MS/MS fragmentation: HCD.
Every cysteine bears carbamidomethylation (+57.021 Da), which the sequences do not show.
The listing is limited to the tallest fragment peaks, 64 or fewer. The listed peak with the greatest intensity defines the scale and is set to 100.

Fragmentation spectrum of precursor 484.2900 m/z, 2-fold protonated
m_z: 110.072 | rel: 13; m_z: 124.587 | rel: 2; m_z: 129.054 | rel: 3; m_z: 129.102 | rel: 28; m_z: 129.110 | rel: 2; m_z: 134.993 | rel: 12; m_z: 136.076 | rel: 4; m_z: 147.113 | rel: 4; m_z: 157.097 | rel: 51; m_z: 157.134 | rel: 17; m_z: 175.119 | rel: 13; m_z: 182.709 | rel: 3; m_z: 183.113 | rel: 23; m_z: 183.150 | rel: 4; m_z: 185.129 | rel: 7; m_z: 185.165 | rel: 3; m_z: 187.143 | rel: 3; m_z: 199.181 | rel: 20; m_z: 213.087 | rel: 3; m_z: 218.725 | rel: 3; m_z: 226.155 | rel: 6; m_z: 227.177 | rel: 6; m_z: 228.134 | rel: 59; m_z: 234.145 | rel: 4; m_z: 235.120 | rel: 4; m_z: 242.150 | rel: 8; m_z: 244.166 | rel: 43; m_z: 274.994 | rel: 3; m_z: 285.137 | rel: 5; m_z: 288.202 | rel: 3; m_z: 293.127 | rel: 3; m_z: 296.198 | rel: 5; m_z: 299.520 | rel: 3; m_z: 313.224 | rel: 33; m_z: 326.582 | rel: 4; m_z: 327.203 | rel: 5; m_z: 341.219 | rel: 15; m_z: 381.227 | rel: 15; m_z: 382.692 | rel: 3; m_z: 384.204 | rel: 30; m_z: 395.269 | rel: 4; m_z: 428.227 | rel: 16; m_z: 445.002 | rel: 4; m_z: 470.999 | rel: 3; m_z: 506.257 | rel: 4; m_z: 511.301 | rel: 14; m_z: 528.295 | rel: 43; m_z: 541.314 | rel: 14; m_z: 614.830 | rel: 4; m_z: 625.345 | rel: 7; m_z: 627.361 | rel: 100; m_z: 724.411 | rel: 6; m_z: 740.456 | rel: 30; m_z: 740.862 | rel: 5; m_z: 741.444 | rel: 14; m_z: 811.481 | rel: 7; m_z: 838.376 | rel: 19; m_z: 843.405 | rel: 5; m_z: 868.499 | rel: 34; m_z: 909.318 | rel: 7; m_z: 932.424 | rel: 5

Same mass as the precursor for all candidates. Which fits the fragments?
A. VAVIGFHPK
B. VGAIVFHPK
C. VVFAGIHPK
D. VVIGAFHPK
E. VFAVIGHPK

B, i.e. VGAIVFHPK.

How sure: almost certain, 99%
Peaks accounted for: 110.072: Imm-H | 129.102: a2 | 147.113: y1 | 157.097: b2 | 157.134: AI-CO internal | 185.129: AI internal | 226.155: y2-H2O | 228.134: b3 | 235.120: HP internal | 242.150: GAI internal | 244.166: y2 | 285.137: FH internal | 313.224: a4 | 341.219: b4 | 381.227: y3 | 384.204: VFH internal | 528.295: y4 | 627.361: y5 | 724.411: b7 | 740.456: y6 | 811.481: y7 | 868.499: y8